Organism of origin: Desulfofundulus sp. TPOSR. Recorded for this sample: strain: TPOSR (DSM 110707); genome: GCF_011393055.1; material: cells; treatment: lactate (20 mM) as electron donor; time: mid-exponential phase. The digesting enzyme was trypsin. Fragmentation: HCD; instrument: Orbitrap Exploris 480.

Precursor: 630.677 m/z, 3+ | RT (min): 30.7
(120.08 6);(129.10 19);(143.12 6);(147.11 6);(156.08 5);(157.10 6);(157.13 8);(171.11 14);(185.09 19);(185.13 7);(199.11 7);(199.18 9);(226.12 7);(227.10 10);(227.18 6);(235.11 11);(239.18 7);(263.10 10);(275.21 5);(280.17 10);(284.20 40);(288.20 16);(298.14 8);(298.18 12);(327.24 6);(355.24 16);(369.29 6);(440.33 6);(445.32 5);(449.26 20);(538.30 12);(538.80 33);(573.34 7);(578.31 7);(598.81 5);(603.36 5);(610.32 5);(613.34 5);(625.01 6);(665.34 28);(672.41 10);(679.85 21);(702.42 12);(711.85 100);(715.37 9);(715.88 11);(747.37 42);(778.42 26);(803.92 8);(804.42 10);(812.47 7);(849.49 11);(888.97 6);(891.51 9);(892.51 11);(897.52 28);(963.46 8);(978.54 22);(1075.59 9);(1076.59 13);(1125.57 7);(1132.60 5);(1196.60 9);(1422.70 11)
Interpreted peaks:
| m/z | ion |
|---|---|
| 147.11 | y(1) |
| 275.21 | y(2) |
| 445.32 | y(4) |
| 702.42 | y(7) |
| 849.49 | y(8) |
| 978.54 | y(9) |
| 1125.57 | y(10) |
| 1196.60 | y(11) |
| 598.81 | y(11)^2+ |
| 1422.70 | y(13) |
| 711.85 | y(13)^2+ |
| 747.37 | y(14)^2+ |
| 803.92 | y(15)^2+ |
| 888.97 | y(17)^2+ |
| 171.11 | b(2) |
| 284.20 | b(3) |
| 129.10 | y(1)-H2O |
| 1132.60 | y(11)-CH4SO |
| 679.85 | y(13)-CH4SO^2+ |
| 715.37 | y(14)-CH4SO^2+ |
| 143.12 | a(2) |
| 298.14 | int. APE |
| 355.24 | int. GLLA |
| 120.08 | imm. F |
| 715.88 | y(14)-CH4SO^2+ isotope |
| 804.42 | y(15)^2+ isotope |
Top candidate: LGLLAPEAM[Oxidation]EFAGEGLKK
Confidence in the match: firm
PTMs: oxidation on M9; Formula: C85H140N20O26S; Monoisotopic mass: 1888.9968 Da; Matched intensity: 50%; From protein: Carbon monoxide dehydrogenase (SAMN02745219_00985, A0A1M6DNM0)